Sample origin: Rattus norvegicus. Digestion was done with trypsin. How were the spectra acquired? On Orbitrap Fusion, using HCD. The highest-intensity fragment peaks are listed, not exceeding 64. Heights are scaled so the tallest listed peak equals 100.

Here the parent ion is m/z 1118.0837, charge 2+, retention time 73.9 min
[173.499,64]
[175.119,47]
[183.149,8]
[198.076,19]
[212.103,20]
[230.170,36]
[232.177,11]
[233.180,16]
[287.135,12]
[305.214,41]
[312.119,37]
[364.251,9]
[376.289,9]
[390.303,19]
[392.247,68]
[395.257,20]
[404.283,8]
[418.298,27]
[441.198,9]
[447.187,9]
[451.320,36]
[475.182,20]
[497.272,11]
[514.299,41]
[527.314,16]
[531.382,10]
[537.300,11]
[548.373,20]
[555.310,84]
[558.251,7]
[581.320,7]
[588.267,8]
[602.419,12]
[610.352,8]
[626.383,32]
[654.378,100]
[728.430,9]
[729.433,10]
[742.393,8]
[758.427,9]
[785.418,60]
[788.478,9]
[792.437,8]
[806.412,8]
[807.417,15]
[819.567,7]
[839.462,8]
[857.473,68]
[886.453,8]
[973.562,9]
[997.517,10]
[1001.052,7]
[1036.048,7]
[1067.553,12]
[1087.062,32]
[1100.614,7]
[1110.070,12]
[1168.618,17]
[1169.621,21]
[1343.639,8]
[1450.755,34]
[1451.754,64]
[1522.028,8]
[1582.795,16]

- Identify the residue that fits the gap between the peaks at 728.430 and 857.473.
  The two peaks differ by 129.043; this matches glutamate (E), residue mass 129.043.

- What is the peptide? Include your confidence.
  [TMTpro]-SYVMPNAPVDETLPLER (0.99)

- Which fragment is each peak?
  {"175.119": "y_1", "514.299": "y_4", "728.430": "y_6", "857.473": "y_7", "1168.618": "y_10", "1450.755": "y_13", "392.247": "b_1", "555.310": "b_2", "654.378": "b_3", "785.418": "b_4", "1067.553": "b_7", "287.135": "y_2-NH3", "497.272": "y_4-NH3", "610.352": "y_5-NH3", "839.462": "y_7-H2O", "537.300": "b_2-H2O", "364.251": "a_1", "527.314": "a_2", "626.383": "a_3", "212.103": "internal PN", "441.198": "internal PVDE", "305.214": "intact tag", "1169.621": "y_10 iso1"}

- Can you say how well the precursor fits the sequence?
  theoretical_mz=1118.0862; error=-2.2 ppm.

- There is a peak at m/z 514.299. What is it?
  m/z 514.299 is due to y_4, that is, the last 4 residues (PLER), charge 1+.

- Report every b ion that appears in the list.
  b1, b2, b3, b4 and b7.